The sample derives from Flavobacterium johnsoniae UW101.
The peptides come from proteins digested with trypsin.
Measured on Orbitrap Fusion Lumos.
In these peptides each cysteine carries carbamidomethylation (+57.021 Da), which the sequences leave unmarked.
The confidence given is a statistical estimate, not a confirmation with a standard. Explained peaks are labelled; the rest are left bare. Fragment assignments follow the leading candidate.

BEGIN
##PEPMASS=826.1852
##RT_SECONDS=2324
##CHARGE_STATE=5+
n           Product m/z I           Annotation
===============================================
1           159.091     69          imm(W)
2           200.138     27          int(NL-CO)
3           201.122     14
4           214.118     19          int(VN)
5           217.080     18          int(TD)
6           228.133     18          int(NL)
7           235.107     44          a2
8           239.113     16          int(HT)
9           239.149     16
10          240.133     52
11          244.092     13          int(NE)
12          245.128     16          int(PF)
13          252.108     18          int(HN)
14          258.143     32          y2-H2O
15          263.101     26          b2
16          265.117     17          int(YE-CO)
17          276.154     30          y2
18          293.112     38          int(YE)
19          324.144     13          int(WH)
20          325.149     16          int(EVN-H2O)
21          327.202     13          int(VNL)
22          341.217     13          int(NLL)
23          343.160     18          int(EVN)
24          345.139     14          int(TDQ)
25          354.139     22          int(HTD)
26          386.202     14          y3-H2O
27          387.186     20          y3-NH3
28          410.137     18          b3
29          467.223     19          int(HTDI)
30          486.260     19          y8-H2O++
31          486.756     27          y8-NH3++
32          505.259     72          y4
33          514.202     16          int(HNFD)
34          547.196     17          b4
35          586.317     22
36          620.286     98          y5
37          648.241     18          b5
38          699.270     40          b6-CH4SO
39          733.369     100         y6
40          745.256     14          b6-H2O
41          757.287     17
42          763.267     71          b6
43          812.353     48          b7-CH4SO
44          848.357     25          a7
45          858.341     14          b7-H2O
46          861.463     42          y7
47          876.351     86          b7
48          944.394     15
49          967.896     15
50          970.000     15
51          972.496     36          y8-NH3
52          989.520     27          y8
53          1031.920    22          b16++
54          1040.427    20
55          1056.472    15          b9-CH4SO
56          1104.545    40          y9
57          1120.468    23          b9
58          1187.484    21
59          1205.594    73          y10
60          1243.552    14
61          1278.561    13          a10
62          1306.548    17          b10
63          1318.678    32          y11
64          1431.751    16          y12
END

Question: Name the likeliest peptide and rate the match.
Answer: DFM(+15.99)HTDIPFWHNFDNEKYEVNLLTDQKIDTQEK (prob. 0.99)